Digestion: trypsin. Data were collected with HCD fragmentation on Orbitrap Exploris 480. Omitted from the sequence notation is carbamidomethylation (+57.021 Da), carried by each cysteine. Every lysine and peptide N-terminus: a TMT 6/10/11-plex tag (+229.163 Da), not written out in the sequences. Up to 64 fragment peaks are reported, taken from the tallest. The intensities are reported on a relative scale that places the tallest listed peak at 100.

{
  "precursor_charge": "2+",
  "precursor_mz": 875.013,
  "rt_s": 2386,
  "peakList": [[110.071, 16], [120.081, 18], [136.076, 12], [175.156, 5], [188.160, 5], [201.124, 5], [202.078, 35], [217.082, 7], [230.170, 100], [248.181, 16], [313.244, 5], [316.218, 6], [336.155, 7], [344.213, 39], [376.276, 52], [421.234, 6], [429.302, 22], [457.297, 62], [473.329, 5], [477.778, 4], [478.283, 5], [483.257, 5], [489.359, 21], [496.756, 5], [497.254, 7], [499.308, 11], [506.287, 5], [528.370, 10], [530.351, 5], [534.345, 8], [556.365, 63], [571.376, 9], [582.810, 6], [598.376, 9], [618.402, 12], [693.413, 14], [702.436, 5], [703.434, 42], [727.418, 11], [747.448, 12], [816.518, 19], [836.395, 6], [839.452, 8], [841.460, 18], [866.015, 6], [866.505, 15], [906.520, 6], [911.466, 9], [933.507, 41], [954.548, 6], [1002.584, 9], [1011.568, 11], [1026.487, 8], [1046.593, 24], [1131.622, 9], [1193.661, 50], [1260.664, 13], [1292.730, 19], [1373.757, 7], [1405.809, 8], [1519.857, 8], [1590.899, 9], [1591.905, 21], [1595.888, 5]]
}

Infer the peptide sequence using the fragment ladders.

Precursor m/z 875.013 at 2+ works out to 1748.011 Da neutral mass.

y series, read from the C-terminus, starting from water plus a proton (19.018):
y1 376.276: +357.258 = K(+229.16)
y2 489.359: +113.083 = L/I
y3 618.402: +129.043 = E
y4 747.448: +129.046 = E
y6 933.507: +186.059 = maybe A + D, or E + G; order not shown
y7 1046.593: +113.086 = L/I
y8 1193.661: +147.068 = F
y9 1292.730: +99.069 = V
y10 1405.809: +113.079 = L/I
Subtract the last y ion from the whole peptide (MH+): 343.21 = N with the terminal +229.16

b series, N-terminal residue first, counted from a proton (1.007):
b1 344.213: +343.206 = N with the terminal +229.16
b2 457.297: +113.084 = L/I
b3 556.365: +99.068 = V
b4 703.434: +147.069 = F
b5 816.518: +113.084 = L/I
b? 1002.584: +186.066 = maybe W, or A + D, or E + G; order not shown
b? 1131.622: +129.038 = E
b? 1260.664: +129.042 = E
b? 1373.757: +113.093 = L/I
From the last b ion up to MH+ less water: 357.25 = K(+229.16)

Partial sequence: NLVFL<gap 186.066>EELK. Mass does not tell L from I, so L stands for either.

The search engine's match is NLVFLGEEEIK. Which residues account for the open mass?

GE accounts for the 186.066 gap (calc. 186.064).
Whole peptide: calculated 1748.013 Da, measured 1748.011.

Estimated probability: 99%
Ion assignments: tag ion 230.170, b3 556.365, b2 457.297, y1 376.276, y8 1193.661, b4 703.434, y6 933.507, b1 344.213, y7 1046.593, a2 429.302, y2 489.359, b5 816.518, y9 1292.730, immonium F 120.081, precursor-NH3²⁺ 866.505, b9 1260.664, y4 747.448, y3 618.402, a3 528.370, b7 1002.584, b8 1131.622, y10 1405.809, b10 1373.757, a1 316.218, precursor-H2O²⁺ 866.015